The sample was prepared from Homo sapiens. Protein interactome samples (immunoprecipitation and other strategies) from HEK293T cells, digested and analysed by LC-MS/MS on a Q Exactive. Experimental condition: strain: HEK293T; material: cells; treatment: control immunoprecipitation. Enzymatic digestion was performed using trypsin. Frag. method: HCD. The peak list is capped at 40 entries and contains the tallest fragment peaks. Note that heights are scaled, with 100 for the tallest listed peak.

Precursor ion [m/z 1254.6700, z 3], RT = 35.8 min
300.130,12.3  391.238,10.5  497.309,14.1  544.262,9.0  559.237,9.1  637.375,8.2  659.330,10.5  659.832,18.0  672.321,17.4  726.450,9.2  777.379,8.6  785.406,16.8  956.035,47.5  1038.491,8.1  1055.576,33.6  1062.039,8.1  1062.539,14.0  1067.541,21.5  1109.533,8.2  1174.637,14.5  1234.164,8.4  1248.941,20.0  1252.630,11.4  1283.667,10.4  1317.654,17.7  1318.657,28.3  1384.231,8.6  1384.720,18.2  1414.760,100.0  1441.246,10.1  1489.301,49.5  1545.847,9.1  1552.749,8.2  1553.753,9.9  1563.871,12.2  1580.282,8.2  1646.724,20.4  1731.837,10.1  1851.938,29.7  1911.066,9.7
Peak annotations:
mz,ion
1055.576,y9
1414.760,y12 +PYV
1911.066,y17
956.035,y17^2
1234.164,y23^2
1384.231,y26^2 +GKD
1489.301,y28^2 +PL
1545.847,y29^2 +L
559.237,b5
672.321,b6 +I
785.406,b7 +L
1851.938,b18
497.309,internal PITGK
Likeliest peptide: LQSDDILPLGKDSGPLSDPITGKPYVPLLEAEEVR
Assignment confidence: 60%
Lower-ranked matches: other (prob. 40%)
Observed mass: 3760.988 Da
Likely interfering peptide: NNASTDYDLSDKSINPLGGFVHYGEVTNDFVMLK, 3+, precursor 1254.27. Ions: b3 300.130, y3 391.238, y5 637.375, y11 1252.630, y13 1552.749